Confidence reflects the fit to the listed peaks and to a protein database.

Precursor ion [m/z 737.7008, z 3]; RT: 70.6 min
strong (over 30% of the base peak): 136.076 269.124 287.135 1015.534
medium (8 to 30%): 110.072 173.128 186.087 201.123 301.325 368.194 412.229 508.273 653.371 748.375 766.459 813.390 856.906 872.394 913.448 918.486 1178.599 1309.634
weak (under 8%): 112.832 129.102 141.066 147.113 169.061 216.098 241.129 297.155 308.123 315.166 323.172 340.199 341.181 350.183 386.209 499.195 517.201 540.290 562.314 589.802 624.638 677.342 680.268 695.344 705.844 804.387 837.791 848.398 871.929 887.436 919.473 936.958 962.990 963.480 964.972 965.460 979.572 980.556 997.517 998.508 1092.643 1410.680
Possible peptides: {"ANTVLSGGTTMYPGIADRMQK": 0.50, "ANTVLSGGTTMYPGLADRMQK": 0.50}
I/L variants: identical fragment masses.
Peak assignments (best match): y1 147.11; y4 562.31; y5 677.34; y6 748.38; y8 918.49; y9 1015.53; y9^2 508.27; y10 1178.60; y10^2 589.80; y11 1309.63; y12 1410.68; y12^2 705.84; y15^2 813.39; y16^2 856.91; y17^2 913.45; y18^2 962.99; b2 186.09; b3 287.14; y1-H2O 129.10; y9-H2O 997.52; y9-NH3 998.51; y15-H2O^2 804.39; y16-NH3^2 848.40; b2-NH3 169.06; b3-H2O 269.12; b4-H2O 368.19; internal-TV-CO 173.13; internal-TV 201.12; internal-NT 216.10; internal-NTV-H2O 297.16; internal-NTV 315.17; imm(Y) 136.08

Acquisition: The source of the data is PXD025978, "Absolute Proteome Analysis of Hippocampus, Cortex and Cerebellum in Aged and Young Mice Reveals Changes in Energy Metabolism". The sample derives from Mus musculus. Conditions of this sample: strain: C57BL/10J; extract: SDS lysate, MED FASP LysC and trypsin digest. The sample was digested using trypsin. MS2 spectra: HCD, acquired on Q Exactive HF.